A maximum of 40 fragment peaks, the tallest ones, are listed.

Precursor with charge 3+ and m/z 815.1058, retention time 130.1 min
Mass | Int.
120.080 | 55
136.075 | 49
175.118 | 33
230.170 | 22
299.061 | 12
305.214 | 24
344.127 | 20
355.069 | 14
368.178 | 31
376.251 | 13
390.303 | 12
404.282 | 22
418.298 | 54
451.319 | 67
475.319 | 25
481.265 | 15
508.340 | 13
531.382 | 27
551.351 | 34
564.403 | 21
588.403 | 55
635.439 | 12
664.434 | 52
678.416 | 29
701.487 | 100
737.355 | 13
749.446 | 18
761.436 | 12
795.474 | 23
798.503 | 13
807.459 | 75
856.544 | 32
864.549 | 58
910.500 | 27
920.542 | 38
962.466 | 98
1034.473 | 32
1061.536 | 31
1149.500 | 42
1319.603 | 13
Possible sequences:
- [TMTpro]-AVLLYIFGIN[Deamidated]GTTEENLDR	near certain
Modified residues: a TMTpro tag on the N-terminus and deamidation on N10; Chemical formula: C104[13C]7H176N24[15N]2O35; Cleavages seen: 9 of 18; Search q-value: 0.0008; Order taken from the database: I6-F7, G8-I9, G11-D18
Labelled peaks: 175.118: y1 +R; 1034.473: y9; 1149.500: y10 +N[Deamidated]; 1319.603: y12 +GI; 376.251: b1 +[TMTpro]-A; 475.319: b2 +V; 588.403: b3 +L; 701.487: b4 +L; 864.549: b5 +Y; 120.080: imm F; 136.075: imm Y; 305.214: cleaved tag
Another precursor seems to contribute: [TMTpro]-IIM[Oxidation]ELFSNIVPQTAENFR, charge 3, m/z 814.77; its peaks: 531.382: b2; 678.416: b3; 737.355: y6; 807.459: b4; 920.542: b5; 962.466: y8; 1061.536: y9

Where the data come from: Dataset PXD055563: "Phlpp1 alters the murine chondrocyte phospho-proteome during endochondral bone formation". Derived from Mus musculus. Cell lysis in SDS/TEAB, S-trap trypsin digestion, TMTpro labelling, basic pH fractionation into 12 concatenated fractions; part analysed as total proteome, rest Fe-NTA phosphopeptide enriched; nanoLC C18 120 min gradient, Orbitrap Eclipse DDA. Sample details: material: chondrocytes; extract: total protein (unenriched); fraction: 12. The proteins had been digested by trypsin.